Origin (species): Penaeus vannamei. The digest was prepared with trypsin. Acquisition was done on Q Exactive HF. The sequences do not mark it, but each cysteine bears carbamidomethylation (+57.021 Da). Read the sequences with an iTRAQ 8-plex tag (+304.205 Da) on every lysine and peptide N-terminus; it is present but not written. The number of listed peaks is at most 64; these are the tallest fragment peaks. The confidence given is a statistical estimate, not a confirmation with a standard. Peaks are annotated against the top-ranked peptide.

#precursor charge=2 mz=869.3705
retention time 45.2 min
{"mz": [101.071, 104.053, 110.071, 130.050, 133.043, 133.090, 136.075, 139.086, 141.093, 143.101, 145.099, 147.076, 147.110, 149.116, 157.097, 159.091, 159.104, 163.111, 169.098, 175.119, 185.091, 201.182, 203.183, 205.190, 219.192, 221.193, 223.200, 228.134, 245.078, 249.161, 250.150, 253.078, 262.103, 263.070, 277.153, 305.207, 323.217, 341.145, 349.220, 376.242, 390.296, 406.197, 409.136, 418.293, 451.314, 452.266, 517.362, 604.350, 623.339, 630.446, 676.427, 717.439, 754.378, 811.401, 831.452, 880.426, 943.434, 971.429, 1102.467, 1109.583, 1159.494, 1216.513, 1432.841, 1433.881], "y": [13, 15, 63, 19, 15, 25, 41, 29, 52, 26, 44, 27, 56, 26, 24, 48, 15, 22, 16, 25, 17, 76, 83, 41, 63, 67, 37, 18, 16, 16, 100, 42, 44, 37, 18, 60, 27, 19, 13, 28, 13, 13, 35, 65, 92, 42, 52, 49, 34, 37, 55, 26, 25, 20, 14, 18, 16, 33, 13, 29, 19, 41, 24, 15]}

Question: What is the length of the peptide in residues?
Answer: Residue count: 13.

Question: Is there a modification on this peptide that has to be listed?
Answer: Yep: oxidation on M11.

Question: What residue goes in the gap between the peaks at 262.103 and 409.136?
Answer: Delta = 147.033; match: methionine (M) with oxidation (residue mass 147.035).

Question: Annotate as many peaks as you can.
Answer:
| m/z | ion |
|---|---|
| 147.076 | y1 |
| 262.103 | y2 |
| 409.136 | y3 |
| 623.339 | b3 |
| 754.378 | b4 |
| 811.401 | b5 |
| 971.429 | b6 |
| 1102.467 | b7 |
| 1159.494 | b8 |
| 1216.513 | b9 |
| 130.050 | y1-NH3 |
| 245.078 | y2-NH3 |
| 943.434 | a6 |
| 101.071 | immonium Q |
| 104.053 | immonium M |
| 133.043 | immonium C(cam) |

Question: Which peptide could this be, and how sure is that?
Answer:
1) FGNMGCMGGLM(ox)DQ (0.99)

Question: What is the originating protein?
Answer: Cathepsin l (C7M84_007518, A0A423TC40), residues 270 to 282 (not unique: other genes encoding it, 4).

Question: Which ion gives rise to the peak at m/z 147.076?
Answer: mz=147.076; ion=y1; description=the last residue (Q), charge 1+

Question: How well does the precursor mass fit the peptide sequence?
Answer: The calculated m/z comes out at 869.3721, for an error of -1.9 ppm.